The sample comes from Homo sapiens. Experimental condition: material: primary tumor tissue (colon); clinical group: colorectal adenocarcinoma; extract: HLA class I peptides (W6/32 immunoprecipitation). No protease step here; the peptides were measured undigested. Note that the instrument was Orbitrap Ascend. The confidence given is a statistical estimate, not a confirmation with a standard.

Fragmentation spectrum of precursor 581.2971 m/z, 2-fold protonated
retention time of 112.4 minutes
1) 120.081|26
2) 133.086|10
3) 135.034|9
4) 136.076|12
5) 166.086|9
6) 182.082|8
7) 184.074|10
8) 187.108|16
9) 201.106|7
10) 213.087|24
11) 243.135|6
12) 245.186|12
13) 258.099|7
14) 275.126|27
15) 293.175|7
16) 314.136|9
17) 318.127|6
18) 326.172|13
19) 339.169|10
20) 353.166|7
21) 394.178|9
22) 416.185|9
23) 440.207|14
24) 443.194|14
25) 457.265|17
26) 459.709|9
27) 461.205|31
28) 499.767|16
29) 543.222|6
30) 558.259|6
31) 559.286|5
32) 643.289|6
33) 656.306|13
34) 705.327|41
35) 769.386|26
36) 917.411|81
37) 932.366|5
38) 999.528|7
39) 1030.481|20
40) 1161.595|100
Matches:
- HHWPFPDLL [firm, 99%]
Chemical formula: C58H76N14O12 | Monoisotopic mass: 1160.5767 Da | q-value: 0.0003 | Source protein: Lysophosphatidic acid receptor 5 (LPAR5, Q9H1C0) | Residues: 85-93 | Organism: Homo sapiens | Observed mass: 1160.580 Da | Order not shown by the fragments: P6-D7
Marked peaks:
1) 120.081|26 <immonium F>
2) 133.086|10 <n/a>
3) 135.034|9 <n/a>
4) 136.076|12 <n/a>
5) 166.086|9 <n/a>
6) 182.082|8 <n/a>
7) 184.074|10 <n/a>
8) 187.108|16 <n/a>
9) 201.106|7 <n/a>
10) 213.087|24 <PD internal>
11) 243.135|6 <n/a>
12) 245.186|12 <y2>
13) 258.099|7 <n/a>
14) 275.126|27 <b2>
15) 293.175|7 <n/a>
16) 314.136|9 <n/a>
17) 318.127|6 <n/a>
18) 326.172|13 <PDL internal>
19) 339.169|10 <n/a>
20) 353.166|7 <b5^2+>
21) 394.178|9 <n/a>
22) 416.185|9 <n/a>
23) 440.207|14 <n/a>
24) 443.194|14 <b3-H2O>
25) 457.265|17 <y4>
26) 459.709|9 <n/a>
27) 461.205|31 <b3>
28) 499.767|16 <n/a>
29) 543.222|6 <n/a>
30) 558.259|6 <b4>
31) 559.286|5 <n/a>
32) 643.289|6 <n/a>
33) 656.306|13 <n/a>
34) 705.327|41 <b5>
35) 769.386|26 <n/a>
36) 917.411|81 <b7>
37) 932.366|5 <n/a>
38) 999.528|7 <n/a>
39) 1030.481|20 <b8>
40) 1161.595|100 <n/a>
Apparently also in the isolation window: FHEEILPMF [z=2] - y1 (166.086), y3 (394.178), b4 (543.222), b5 (656.306), b6 (769.386)